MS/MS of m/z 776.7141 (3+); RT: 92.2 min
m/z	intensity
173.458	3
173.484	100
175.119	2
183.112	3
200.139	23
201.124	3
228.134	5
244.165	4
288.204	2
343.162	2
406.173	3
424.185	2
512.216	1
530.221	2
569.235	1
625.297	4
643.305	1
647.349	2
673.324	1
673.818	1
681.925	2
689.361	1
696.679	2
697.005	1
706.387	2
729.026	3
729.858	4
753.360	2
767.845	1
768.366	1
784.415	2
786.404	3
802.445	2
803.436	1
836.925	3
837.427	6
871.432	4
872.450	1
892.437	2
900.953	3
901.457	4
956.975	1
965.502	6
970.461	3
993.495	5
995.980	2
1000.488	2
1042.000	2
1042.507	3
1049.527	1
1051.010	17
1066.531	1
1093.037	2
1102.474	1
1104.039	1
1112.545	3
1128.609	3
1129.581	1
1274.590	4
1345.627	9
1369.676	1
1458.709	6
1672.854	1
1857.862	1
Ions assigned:
244.165: y2+
647.349: y5+
784.415: y6+
1000.488: y8+
1274.590: y10+
1345.627: y11+
673.324: y11++
1458.709: y12+
729.858: y12++
786.404: y13++
1672.854: y14+
836.925: y14++
900.953: y15++
993.495: y17++
1051.010: y18++
228.134: b2+
343.162: b3+
892.437: y15-NH3++
1042.000: y18-H2O++
1042.507: y18-NH3++
965.502: b9-H2O+
970.461: b17-NH3++
200.139: a2+
837.427: y14++ M+1
901.457: y15++ M+1
Likeliest peptide: NIDGQQTIIAC[Carboxymethyl]IESHQFQPK
Certainty: 0.99
Bond coverage: 12 of 19
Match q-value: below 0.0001

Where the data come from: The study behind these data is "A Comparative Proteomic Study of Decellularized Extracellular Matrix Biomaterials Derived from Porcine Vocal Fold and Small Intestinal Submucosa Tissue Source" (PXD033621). The sample originates from Sus scrofa. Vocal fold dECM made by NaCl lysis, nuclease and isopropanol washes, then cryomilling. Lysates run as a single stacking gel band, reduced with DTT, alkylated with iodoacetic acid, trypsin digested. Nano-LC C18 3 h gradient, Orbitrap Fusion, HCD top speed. Conditions of this sample: material: vocal fold; treatment: decellularized. Protein digestion was performed with trypsin. Instrument used: Orbitrap Fusion.